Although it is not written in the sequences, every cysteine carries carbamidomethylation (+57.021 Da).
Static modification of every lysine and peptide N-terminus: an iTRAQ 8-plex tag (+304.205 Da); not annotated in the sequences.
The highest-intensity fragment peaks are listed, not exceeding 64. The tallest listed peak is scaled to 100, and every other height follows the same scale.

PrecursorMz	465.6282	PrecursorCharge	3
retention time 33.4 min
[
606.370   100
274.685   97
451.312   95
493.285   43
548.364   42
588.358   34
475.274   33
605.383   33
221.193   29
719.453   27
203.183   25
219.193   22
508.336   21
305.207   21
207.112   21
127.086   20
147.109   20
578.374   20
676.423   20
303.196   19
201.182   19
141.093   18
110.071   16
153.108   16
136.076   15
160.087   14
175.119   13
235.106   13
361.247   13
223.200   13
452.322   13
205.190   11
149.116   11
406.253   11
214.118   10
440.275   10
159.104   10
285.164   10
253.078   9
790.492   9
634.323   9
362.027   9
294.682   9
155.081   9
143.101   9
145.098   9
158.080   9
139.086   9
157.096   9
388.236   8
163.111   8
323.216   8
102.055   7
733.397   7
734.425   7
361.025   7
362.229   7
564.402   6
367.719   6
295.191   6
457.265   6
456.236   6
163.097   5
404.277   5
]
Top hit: TSLIAGPK
Certainty: leaning
Competing matches: TSLLAGPK (doubtful)
Mass alone cannot separate the I and L versions.
Observed mass: 1393.863 Da
Fragment assignments (top candidate): y1 (451.312), y2 (548.364), y2^2 (274.685), y3 (605.383), y3^2 (303.196), y4 (676.423), b1 (406.253), b2 (493.285), b3 (606.370), b4 (719.453), b5 (790.492), y3-NH3^2 (294.682), b2-H2O (475.274), b3-H2O (588.358), a3 (578.374), int. GP-CO (127.086), int. GP (155.081), intact tag (305.207)

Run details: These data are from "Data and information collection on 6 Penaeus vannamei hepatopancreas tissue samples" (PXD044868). The origin of the sample is Penaeus vannamei. Recorded for this sample: material: hepatopancreas; treatment: white spot syndrome virus infection; time: 12 h post infection. Enzyme: trypsin. Acquisition instrument: Q Exactive HF.